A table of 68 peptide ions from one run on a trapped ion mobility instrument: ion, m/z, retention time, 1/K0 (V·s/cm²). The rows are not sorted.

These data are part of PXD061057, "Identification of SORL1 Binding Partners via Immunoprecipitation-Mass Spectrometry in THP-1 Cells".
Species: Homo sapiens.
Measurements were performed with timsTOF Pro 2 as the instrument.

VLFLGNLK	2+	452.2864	49.1	0.791
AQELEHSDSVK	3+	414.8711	12.4	0.741
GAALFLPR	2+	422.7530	39.7	0.770
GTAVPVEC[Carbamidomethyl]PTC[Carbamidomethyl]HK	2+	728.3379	20.3	0.984
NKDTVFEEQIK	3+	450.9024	26.2	0.767
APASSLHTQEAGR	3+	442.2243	12.5	0.797
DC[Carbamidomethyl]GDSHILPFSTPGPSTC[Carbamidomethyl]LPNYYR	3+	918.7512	57.9	0.953
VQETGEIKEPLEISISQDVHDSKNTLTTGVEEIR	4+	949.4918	53.2	1.061
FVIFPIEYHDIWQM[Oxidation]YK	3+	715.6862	65.2	0.883
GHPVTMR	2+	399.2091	1.7	0.745
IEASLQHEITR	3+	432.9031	26.0	0.779
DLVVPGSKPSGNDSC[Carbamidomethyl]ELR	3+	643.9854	33.6	0.830
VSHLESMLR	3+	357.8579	26.1	0.710
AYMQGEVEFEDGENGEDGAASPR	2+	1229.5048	40.8	1.217
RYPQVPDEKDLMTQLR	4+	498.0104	44.4	0.769
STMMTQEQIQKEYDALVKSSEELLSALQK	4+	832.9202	68.5	0.869
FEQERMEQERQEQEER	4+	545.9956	17.4	0.790
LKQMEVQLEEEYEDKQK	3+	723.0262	33.3	0.928
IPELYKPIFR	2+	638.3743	45.5	0.968
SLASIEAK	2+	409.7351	20.7	0.752
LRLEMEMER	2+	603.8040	33.6	0.910
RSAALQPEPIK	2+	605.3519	19.5	0.891
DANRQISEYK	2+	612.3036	15.3	0.887
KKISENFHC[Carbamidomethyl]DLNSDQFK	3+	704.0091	27.3	0.854
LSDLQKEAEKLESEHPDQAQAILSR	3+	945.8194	47.3	1.021
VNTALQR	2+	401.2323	13.4	0.728
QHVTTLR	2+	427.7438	3.7	0.772
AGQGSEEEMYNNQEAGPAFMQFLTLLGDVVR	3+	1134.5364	71.3	1.130
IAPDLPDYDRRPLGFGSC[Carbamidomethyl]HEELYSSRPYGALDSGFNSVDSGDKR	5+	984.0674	51.0	1.093
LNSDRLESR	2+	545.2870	12.8	0.866
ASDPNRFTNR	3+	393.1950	12.2	0.672
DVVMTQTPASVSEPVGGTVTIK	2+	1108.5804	49.6	1.187
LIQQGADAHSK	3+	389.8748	9.8	0.706
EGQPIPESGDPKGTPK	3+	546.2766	19.8	0.839
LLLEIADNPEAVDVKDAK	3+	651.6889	49.9	0.917
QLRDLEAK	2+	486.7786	14.3	0.838
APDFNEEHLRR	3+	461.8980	20.2	0.726
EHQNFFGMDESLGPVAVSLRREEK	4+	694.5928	50.7	0.891
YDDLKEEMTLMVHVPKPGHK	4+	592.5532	42.8	0.872
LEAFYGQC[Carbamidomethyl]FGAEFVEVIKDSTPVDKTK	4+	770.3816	65.3	0.970
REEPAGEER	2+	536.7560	0.4	0.839
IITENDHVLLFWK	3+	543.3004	55.2	0.858
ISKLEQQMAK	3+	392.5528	16.2	0.726
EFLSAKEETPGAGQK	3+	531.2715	25.0	0.774
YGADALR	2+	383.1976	19.3	0.729
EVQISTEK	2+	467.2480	15.8	0.792
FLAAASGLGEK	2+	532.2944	33.0	0.852
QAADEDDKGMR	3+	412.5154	6.1	0.738
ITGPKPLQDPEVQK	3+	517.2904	27.2	0.811
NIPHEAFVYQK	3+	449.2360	29.5	0.724
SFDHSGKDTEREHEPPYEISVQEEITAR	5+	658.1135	37.2	0.907
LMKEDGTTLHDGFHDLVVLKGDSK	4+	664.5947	41.9	0.925
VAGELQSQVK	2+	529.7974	19.6	0.830
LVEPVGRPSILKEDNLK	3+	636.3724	36.8	0.903
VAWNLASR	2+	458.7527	32.7	0.791
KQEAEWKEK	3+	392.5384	1.5	0.700
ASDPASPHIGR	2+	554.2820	16.0	0.841
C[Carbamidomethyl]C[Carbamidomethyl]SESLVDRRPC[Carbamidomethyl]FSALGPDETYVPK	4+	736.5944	46.3	0.889
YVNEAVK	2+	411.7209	13.0	0.773
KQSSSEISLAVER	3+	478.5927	25.7	0.801
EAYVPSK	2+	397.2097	15.3	0.791
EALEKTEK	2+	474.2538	0.7	0.807
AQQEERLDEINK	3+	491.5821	19.8	0.748
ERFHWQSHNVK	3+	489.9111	14.8	0.764
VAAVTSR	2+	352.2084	5.8	0.705
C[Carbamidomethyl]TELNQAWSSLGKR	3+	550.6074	37.8	0.832
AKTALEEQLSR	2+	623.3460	22.1	0.905
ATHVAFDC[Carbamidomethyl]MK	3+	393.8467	22.7	0.713